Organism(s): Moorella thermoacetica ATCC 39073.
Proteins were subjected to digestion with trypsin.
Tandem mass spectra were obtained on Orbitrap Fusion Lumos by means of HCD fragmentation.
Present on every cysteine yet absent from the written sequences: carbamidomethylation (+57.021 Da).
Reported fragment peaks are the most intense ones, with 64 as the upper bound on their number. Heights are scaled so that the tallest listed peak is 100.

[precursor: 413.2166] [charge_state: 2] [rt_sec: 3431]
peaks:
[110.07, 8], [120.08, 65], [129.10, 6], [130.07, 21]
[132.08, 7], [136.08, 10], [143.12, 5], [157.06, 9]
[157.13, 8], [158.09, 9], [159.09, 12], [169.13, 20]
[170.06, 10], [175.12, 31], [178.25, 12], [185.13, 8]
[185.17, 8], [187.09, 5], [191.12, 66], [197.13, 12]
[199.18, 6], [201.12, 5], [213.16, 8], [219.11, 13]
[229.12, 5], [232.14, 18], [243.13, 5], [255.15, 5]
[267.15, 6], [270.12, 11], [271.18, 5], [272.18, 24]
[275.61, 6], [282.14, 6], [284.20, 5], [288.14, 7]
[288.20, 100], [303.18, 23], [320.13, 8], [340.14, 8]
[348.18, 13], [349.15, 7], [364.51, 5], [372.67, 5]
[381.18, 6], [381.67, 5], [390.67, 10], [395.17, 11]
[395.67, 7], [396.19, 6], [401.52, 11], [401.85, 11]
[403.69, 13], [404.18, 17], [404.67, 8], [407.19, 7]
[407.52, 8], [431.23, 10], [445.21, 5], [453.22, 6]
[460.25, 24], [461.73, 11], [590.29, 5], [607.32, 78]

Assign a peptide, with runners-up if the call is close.
AFFGDIR
Estimated confidence: fairly high, 95%

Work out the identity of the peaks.
- 175.12: y1+
- 288.20: y2+
- 460.25: y4+
- 607.32: y5+
- 219.11: b2+
- 158.09: y1-NH3+
- 271.18: y2-NH3+
- 590.29: y5-NH3+
- 348.18: b3-H2O+
- 191.12: a2+
- 201.12: int. DI-CO
- 229.12: int. DI
- 320.13: int. FGD
- 120.08: immonium F

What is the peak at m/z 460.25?
m/z 460.25: y4+, the last 4 residues (GDIR), charge 1+.

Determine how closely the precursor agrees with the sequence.
The mass error is +0.7 ppm, as the calculated m/z is 413.2163.

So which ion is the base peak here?
The peak at m/z 288.20 comes from y2+, that is, the last 2 residues (IR), charge 1+.